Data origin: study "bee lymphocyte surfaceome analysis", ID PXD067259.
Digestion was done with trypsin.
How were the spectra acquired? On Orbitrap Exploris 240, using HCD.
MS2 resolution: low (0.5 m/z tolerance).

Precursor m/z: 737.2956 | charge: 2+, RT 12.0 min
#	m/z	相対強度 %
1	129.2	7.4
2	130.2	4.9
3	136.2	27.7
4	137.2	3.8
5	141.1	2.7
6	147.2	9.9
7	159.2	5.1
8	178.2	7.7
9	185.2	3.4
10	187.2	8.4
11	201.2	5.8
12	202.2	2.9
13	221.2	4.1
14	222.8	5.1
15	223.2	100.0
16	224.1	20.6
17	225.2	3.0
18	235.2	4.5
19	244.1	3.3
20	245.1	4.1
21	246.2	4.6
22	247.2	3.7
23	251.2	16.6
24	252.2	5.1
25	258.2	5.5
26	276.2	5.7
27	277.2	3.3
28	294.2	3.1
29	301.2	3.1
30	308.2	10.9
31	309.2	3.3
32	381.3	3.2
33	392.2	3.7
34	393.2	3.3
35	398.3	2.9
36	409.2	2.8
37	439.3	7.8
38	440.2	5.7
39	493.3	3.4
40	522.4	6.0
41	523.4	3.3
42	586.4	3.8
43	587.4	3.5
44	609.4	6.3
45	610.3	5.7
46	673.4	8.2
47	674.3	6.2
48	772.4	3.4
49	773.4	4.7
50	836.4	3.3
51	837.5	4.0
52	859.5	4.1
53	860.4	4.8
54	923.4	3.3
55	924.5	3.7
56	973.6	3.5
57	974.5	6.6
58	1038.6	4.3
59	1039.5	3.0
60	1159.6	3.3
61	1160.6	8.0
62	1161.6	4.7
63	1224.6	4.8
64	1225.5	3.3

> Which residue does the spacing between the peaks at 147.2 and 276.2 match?
The observed gap, 129.0, agrees with the residue mass of glutamate (E), 129.0.

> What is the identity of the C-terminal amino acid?
That is lysine (K).

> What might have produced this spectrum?
SYGENSYSM[Oxidation]YEK (firm, 99%)

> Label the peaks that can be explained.
- 129.2: y1-H2O
- 136.2: immonium Y
- 147.2: y1
- 223.2: a2
- 251.2: b2
- 258.2: y2-H2O
- 276.2: y2
- 308.2: b3
- 409.2: a4
- 439.3: y3
- 586.4: y4
- 673.4: y5
- 773.4: a7
- 836.4: y6
- 860.4: a8
- 923.4: y7

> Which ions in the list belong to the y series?
y1, y2, y3, y4, y5, y6 and y7.

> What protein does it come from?
Bee antiviral protein-1 (bap-1, A0A222LPT2), residues 361 to 372 (not unique: other genes encoding it, 1).

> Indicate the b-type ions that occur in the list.
b2 and b3.